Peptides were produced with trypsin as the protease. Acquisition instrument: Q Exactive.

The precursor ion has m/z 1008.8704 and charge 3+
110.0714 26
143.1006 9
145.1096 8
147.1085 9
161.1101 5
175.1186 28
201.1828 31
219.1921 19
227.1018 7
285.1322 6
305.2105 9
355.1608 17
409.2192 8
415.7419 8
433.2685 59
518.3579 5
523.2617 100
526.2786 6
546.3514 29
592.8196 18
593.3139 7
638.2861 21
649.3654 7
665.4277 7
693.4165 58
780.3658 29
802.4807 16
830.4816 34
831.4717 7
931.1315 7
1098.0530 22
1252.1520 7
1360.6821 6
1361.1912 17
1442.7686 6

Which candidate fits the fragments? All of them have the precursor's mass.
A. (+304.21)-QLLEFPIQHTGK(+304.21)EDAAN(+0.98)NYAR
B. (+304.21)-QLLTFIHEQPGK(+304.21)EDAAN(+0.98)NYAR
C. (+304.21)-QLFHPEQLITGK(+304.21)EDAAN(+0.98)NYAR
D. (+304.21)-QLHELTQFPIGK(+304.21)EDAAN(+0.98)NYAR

C, (+304.21)-QLFHPEQLITGK(+304.21)EDAAN(+0.98)NYAR.

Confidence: good, 95%
Ion assignments: 175.1186 (y1); 409.2192 (y3); 523.2617 (y4); 638.2861 (y5); 355.1608 (y6^2+); 780.3658 (y7); 1098.0530 (y17^2+); 433.2685 (b1); 546.3514 (b2); 693.4165 (b3); 830.4816 (b4); 415.7419 (b4^2+); 592.8196 (b7^2+); 649.3654 (b8^2+); 518.3579 (a2); 665.4277 (a3); 802.4807 (a4); 227.1018 (int PE); 285.1322 (int FH); 110.0714 (immonium H); 305.2105 (cleaved tag)